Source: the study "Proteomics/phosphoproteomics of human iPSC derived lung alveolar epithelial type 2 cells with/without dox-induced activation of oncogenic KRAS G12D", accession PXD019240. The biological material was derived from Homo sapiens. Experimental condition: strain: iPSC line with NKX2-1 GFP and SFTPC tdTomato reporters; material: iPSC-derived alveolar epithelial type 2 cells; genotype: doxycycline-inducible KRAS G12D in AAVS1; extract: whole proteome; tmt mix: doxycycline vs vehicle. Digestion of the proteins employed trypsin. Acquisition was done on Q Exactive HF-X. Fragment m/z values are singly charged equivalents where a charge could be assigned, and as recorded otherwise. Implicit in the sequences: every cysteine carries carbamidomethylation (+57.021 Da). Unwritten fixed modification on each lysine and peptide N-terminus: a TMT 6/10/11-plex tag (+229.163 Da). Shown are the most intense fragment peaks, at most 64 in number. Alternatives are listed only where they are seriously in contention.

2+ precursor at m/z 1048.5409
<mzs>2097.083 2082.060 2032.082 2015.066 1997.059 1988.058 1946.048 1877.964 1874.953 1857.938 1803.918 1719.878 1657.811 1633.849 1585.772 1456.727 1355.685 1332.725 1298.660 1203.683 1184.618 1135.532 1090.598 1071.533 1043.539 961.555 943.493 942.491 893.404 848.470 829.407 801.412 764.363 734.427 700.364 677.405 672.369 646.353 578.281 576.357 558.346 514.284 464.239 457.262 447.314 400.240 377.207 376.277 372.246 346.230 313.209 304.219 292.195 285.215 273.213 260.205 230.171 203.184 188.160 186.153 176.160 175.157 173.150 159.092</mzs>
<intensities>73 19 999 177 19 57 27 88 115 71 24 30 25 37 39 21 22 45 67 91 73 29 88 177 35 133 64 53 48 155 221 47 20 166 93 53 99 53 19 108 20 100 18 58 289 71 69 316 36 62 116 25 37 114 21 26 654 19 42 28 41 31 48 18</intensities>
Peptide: M[Oxidation]SGGWELELNGTEAK - 99%
PTMs: oxidation on M1 | Elemental formula: C85[13C]8H148N20[15N]2O30S | Precursor mass error: +0.5 ppm | Matched intensity: 56% | Bonds covered: 13 of 14 | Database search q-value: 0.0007 | Species: Homo sapiens | Observed mass: 2095.067 Da | Stretches of unproven order: none
Ions assigned: tag ion (230.17) | y1+ (376.28) | y2+ (447.31) | b6-CH4SO+ (829.41) | b8-CH4SO+ (1071.53) | y5+ (734.43) | y6+ (848.47) | y7+ (961.56) | y3+ (576.36) | b4-CH4SO+ (514.28) | b5-CH4SO+ (700.36) | y9+ (1203.68) | y8+ (1090.60) | b9-CH4SO+ (1184.62) | b2-CH4SO+ (400.24) | b1+ (377.21) | b10-CH4SO+ (1298.66) | b3-CH4SO+ (457.26) | y4+ (677.41) | b7-CH4SO+ (942.49) | b6+ (893.40) | y10+ (1332.73) | b13-CH4SO+ (1585.77) | y14+ (1719.88) | b8+ (1135.53) | b11-CH4SO+ (1355.69) | b12-CH4SO+ (1456.73) | y3-H2O+ (558.35) | b5+ (764.36) | b4+ (578.28) | Imm-W (159.09) | b2+ (464.24)